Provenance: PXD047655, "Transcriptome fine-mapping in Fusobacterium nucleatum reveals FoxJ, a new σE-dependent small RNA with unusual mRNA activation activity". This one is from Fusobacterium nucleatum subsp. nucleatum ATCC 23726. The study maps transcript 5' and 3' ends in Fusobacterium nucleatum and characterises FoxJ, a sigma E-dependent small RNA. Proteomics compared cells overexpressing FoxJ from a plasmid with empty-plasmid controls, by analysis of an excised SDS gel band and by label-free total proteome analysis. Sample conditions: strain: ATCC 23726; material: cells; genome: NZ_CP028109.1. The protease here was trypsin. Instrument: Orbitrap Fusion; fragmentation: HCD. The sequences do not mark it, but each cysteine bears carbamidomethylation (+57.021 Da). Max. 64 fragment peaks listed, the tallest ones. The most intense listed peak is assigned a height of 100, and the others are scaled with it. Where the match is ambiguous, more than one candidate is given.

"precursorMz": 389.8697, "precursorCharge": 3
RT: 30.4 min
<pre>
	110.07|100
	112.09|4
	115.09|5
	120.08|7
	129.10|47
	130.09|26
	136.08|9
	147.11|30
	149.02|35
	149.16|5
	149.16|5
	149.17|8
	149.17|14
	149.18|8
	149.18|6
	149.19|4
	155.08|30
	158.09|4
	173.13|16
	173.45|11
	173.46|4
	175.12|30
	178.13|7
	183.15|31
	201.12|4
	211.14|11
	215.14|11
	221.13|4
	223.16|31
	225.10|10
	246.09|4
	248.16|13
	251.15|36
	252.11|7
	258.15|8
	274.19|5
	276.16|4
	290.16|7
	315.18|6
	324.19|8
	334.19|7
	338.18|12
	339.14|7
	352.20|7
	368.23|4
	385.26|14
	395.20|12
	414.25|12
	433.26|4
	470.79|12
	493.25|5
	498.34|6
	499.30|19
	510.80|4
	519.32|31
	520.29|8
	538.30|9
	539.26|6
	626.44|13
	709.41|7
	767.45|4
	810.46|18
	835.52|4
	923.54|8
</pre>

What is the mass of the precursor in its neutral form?
1166.587 Da, where the mass equals 3 times (m/z − 1.00728).

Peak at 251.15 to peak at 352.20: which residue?
The spacing of 101.05 matches threonine (T), whose residue mass is 101.05.

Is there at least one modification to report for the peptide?
The answer is no.

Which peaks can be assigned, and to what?
110.07 = imm(H), 129.10 = y1-H2O, 251.15 = b2, 223.16 = a2, 147.11 = y1, 130.09 = y1-NH3, 248.16 = y2, 338.18 = b6(2+), 395.20 = b7(2+), 538.30 = b5, 520.29 = b5-H2O, 334.19 = b3-H2O, 339.14 = int. SHN, 352.20 = b3, 493.25 = y4, 433.26 = b4-H2O

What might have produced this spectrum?
HLTVSHNMTK
Conf.: 0.99